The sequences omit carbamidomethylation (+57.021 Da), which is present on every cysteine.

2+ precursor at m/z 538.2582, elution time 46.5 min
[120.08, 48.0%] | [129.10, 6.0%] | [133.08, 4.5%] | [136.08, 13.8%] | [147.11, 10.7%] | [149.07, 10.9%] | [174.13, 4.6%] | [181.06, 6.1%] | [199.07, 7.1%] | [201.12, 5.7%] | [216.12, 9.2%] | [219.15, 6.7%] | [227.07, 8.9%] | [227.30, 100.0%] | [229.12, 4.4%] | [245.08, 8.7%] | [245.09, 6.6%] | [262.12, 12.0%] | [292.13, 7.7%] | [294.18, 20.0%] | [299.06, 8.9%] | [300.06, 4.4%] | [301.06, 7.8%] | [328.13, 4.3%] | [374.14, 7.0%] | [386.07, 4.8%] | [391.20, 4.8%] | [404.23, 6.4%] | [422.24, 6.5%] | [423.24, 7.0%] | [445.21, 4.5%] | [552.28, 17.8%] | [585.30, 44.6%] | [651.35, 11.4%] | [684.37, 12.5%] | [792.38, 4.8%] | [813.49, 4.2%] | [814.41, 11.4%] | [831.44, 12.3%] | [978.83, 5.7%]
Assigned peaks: Imm-F (120.08), y1-H2O+ (129.10), Imm-Y (136.08), y1+ (147.11), b2-H2O+ (227.07), b2+ (245.08), int. YQ (292.13), y2+ (294.18), b3-H2O+ (374.14), int. VYQ (391.20), y3-H2O+ (404.23), y3+ (422.24), y4+ (585.30), y5+ (684.37), y6-NH3+ (814.41), y6+ (831.44)
Sequence: EDFVYQFK - 99%
Modifications: none
Theoretical neutral mass: 1074.5022 Da
Precursor mass error: -0.3 ppm
Matched intensity: 47%
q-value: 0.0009
Protein: HLA class II histocompatibility antigen, DQ beta 1 chain (HLA-DQB1, P01920)
Peptide ends: one end was not made by the enzyme
Order taken from the database: E1-D2

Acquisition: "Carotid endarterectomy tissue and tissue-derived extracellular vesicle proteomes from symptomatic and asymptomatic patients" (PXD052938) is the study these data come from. This sample is of Homo sapiens origin. The digestion used trypsin. The instrument was Orbitrap Exploris 480, and the fragmentation method was HCD.